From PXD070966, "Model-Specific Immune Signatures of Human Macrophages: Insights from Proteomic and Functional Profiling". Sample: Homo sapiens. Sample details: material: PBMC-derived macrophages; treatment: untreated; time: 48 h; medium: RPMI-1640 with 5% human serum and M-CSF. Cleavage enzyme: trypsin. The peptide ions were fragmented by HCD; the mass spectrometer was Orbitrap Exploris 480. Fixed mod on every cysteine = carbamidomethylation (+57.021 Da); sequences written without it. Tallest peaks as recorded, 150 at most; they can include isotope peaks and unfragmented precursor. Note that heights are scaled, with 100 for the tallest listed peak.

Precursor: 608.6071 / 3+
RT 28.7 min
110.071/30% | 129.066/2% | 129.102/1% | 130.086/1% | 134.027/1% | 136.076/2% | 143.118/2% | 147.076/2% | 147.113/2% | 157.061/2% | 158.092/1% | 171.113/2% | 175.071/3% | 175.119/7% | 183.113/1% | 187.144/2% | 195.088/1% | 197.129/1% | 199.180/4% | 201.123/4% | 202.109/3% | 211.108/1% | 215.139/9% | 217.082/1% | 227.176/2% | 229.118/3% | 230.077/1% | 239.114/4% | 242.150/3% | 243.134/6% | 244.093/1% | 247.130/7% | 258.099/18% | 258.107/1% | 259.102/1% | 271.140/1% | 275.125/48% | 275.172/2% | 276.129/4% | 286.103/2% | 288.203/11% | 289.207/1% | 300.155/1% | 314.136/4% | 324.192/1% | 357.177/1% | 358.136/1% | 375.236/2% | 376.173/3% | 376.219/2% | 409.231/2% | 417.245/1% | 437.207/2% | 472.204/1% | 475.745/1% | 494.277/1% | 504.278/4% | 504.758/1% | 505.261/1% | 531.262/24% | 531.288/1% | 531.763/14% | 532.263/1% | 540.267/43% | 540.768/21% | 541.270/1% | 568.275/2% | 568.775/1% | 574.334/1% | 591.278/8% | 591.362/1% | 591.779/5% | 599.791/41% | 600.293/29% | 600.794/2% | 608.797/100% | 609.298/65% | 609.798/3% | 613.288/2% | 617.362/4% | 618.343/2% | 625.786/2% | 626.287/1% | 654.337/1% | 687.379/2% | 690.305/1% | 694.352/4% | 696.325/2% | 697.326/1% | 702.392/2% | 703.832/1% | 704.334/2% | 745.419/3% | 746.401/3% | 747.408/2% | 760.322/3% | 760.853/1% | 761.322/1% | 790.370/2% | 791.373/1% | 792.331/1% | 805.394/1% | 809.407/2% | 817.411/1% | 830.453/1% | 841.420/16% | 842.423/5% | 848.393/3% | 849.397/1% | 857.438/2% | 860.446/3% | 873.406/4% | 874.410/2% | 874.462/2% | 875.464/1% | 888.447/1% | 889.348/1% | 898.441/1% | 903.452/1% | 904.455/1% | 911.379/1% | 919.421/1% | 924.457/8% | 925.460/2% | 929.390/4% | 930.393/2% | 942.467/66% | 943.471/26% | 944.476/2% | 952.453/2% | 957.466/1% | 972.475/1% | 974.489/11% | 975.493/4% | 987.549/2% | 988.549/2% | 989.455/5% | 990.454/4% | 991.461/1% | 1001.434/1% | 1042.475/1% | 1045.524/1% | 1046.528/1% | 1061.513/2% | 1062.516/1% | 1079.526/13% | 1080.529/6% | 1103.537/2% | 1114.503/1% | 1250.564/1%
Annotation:
ion	m/z
y1	175.119
y3	409.231
y5	613.288
y6	760.322
y7	873.406
y7++	437.207
y8	972.475
y9++	568.275
y10	1250.564
y10++	625.786
y12++	703.832
y13++	760.853
b2	175.071
y1-NH3	158.092
y6-CH4SO	696.325
y7-CH4SO	809.407
b2-H2O	157.061
b3-H2O	286.103
a2	147.076
imm. H	110.071
imm. Y	136.076
y9++ iso1	568.775
y10++ iso1	626.287
y6-CH4SO iso1	697.326
y12++ iso1	704.334
y6 iso1	761.322
y7 iso1	874.410
What it could be:
  SSENGVDYVIM(+15.99)GM(+15.99)PHR, high
Molecular formula: C75H118N22O27S2
Calculated mass: 1822.7978 Da
Mass error: +0.9 ppm
Bond coverage: 11 of 15
Source protein: 2-oxoglutarate dehydrogenase complex component E1 (OGDH, Q02218)
Residues: 297-312
Protein's organism: Homo sapiens
Order not fixed by the main ion series: G5-V6, G12-M13, P14-H15
Likely also present: LENDQIESLR (2+, m/z 608.81): b2 243.134, y2 288.203, b3 357.177, y3 375.236, b4 472.204, y4 504.278, y5 617.362, y6 745.419, y7 860.446, y8 974.489, y9 1103.537